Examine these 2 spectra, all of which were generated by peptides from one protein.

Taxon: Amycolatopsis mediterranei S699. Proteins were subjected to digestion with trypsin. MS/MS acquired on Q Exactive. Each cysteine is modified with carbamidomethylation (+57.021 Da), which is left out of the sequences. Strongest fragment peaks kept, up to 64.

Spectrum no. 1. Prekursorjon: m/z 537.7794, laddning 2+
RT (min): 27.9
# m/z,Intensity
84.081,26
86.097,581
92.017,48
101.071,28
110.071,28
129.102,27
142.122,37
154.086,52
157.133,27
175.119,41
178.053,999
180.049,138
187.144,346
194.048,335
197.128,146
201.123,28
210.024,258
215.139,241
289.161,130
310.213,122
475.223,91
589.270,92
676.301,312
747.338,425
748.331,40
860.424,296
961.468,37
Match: LTIASNADGGR
Match confidence: 0.99
Interpreted peaks: y1 175.119 | y3 289.161 | y5 475.223 | y6 589.270 | y7 676.301 | y8 747.338 | y9 860.424 | y10 961.468 | b2 215.139 | b2-H2O 197.128 | b3-H2O 310.213 | a2 187.144 | L/I immonium 86.097

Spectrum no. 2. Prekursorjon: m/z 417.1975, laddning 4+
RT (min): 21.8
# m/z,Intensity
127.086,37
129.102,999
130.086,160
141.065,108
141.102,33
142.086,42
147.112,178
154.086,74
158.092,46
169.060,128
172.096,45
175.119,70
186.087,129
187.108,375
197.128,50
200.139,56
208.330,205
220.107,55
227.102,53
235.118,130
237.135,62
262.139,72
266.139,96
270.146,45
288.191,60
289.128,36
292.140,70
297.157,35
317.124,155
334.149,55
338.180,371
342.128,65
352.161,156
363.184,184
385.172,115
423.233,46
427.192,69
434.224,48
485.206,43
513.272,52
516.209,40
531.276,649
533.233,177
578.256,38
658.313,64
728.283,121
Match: DVHPEDENAKPATDK
Match confidence: 0.99
Interpreted peaks: y1 147.112 | y2 262.139 | y3 363.184 | y4 434.224 | y5 531.276 | y5++ 266.139 | b3 352.161 | b5 578.256 | y1-H2O 129.102 | y1-NH3 130.086 | b3-H2O 334.149 | a2 187.108 | internal-PAT 270.146 | internal-PED 342.128 | internal-PATD 385.172

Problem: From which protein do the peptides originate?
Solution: Oligopeptide/dipeptide ABC transporter periplasmic protein (RAM_42085, A0A9R0UDA5).

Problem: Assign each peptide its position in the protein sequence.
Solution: DVHPEDENAKPATDK (138-152), LTIASNADGGR (371-381).

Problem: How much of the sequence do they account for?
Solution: They cover 26 of 529 residues (5%).